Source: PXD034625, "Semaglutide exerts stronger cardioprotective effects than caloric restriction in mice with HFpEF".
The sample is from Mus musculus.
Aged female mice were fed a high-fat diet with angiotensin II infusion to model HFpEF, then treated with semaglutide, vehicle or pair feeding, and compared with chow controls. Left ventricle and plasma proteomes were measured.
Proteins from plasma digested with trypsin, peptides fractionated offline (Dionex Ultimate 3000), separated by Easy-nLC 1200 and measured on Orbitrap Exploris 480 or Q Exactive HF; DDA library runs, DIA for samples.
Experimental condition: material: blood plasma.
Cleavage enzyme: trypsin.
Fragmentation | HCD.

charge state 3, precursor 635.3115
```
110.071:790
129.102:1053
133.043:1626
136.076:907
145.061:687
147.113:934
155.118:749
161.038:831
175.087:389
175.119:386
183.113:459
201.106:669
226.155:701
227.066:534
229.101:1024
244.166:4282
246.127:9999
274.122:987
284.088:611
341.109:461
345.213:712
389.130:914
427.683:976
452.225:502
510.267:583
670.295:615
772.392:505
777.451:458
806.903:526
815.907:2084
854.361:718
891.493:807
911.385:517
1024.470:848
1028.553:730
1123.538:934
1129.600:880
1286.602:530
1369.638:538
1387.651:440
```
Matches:
1) C(+57.02)ISGEDITHNGIVYTPK | 99%
Chemical formula: C82H130N22O28S
Calculated monoisotopic mass: 1902.9146 Da
Matched intensity: 69%
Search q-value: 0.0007
From protein: Pregnancy zone protein (Pzp, Q61838)
Location: 642-658
Taxon: Mus musculus
Peak labels: Imm-H at 110.071, y1-18 at 129.102, a1 at 133.043, Imm-Y at 136.076, SG internal at 145.061, y1 at 147.113, y2-18 at 226.155, y2 at 244.166, a2 at 246.127, b2 at 274.122, y3 at 345.213, SGED internal at 389.130, y14^2 at 772.392, y7 at 777.451, y15-18^2 at 806.903, y15^2 at 815.907, y8 at 891.493, y9 at 1028.553, y10 at 1129.600